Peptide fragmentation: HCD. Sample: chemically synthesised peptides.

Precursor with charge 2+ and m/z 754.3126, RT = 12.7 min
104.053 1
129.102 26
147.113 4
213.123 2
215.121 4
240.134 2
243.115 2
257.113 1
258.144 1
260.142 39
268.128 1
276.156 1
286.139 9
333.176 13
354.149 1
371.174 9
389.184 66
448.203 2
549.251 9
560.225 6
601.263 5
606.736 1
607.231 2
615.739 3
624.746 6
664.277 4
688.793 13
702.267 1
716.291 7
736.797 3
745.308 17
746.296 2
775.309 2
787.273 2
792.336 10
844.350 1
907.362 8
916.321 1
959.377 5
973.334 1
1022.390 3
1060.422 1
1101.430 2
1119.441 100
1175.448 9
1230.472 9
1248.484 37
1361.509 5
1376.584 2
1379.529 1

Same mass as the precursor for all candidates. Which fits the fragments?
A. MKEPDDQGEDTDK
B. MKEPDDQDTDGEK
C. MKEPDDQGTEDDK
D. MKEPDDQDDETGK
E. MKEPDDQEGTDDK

Answer: B (MKEPDDQDTDGEK). Count the b and y ions that match: 17 for A, 24 for B, 17 for C, 19 for D and 17 for E.

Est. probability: 0.99
Fragment ions: 104.053 is immonium M, 129.102 is y1-H2O, 147.113 is y1, 243.115 is b2-NH3, 258.144 is y2-H2O, 260.142 is b2, 276.156 is y2, 333.176 is y3, 371.174 is b3-H2O, 389.184 is b3, 448.203 is y4, 549.251 is y5, 560.225 is y10++, 601.263 is b5, 615.739 is y11-H2O++, 624.746 is y11++, 664.277 is y6, 688.793 is y12++, 716.291 is b6, 745.308 is parent-H2O++, 775.309 is y7-NH3, 792.336 is y7, 844.350 is b7, 907.362 is y8, 959.377 is b8, 1022.390 is y9, 1060.422 is b9, 1101.430 is y10-H2O, 1119.441 is y10, 1175.448 is b10, 1230.472 is y11-H2O, 1248.484 is y11, 1361.509 is b12, 1376.584 is y12